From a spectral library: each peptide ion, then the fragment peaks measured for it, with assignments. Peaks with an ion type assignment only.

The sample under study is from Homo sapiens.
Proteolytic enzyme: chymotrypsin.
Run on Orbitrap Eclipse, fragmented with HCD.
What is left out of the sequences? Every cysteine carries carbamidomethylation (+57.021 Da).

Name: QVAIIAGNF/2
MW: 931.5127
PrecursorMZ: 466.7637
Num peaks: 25
120.081 100 imm. F
129.066 12 internal AG
157.134 11 internal AI-CO
166.086 64 y1+
172.072 16 internal GN
185.129 19 internal AI
200.139 23 a2+
228.134 24 b2+
242.150 10 internal IAG
243.109 8 internal AGN
263.103 17 y2-NH3+
280.130 14 y2+
281.161 25 b3-H2O+
282.145 9 b3-NH3+
284.197 12 internal VAI
298.213 13 internal AII
299.172 68 b3+
320.124 11 y3-NH3+
384.261 9 a4+
391.162 10 y4-NH3+
394.246 43 b4-H2O+
395.231 28 b4-NH3+
412.256 66 b4+
507.329 29 b5-H2O+
525.340 28 b5+
Match confidence: near certain, 99%

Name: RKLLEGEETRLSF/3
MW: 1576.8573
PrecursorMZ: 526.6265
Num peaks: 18
120.080 58 imm. F
166.086 52 y1+
253.119 25 y2+
398.290 19 b3+
483.377 19 a4+
511.373 28 b4+
520.624 36 p-H2O+++
606.839 34 b10++
623.354 73 y5+
640.414 40 b5+
697.435 18 b6+
706.900 24 b12++
734.384 20 y6-H2O+
752.397 95 y6+
881.441 30 y7+
920.451 16 y8-H2O+
938.464 100 y8+
1067.505 22 y9+
Match confidence: near certain, 99%

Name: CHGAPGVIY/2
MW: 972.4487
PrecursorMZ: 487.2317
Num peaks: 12
136.076 37 imm. Y
182.081 50 y1+
295.166 19 y2+
298.097 32 b2+
355.119 27 b3+
398.161 10 a4+
426.155 72 b4+
580.230 40 b6+
651.302 34 a7+
661.287 8 b7-H2O+
679.297 100 b7+
792.380 16 b8+
Match confidence: near certain, 99%

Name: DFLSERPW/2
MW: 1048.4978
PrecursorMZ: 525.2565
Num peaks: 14
120.081 21 imm. F
173.128 4 internal LS-CO
183.113 4 internal LS-H2O
201.123 7 internal LS
235.108 95 a2+
263.103 34 b2+
302.150 14 y2+
373.184 8 internal SER
458.253 8 y3+
486.265 6 internal LSER
587.294 16 y4+
674.325 100 y5+
769.400 6 y6-H2O+
787.409 74 y6+
Match confidence: near certain, 99%

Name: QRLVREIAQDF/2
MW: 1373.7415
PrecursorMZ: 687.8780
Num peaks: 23
120.081 6 imm. F
166.086 9 y1+
200.103 7 internal AQ
268.140 9 b2-NH3+
281.113 8 y2+
285.167 7 b2+
315.129 6 internal AQD
383.222 11 b6-NH3++
391.162 6 y3-H2O+
391.736 8 b6++
483.796 5 b8++
547.826 17 b9++
596.333 16 b10-H2O++
596.828 23 b10-NH3++
605.339 100 b10++
678.873 54 p-H2O++
679.369 76 p-NH3++
765.436 19 b6-NH3+
878.516 16 b7-NH3+
949.556 21 b8-NH3+
977.504 6 y8+
1077.616 7 b9-NH3+
1090.587 20 y9+
Match confidence: near certain, 99%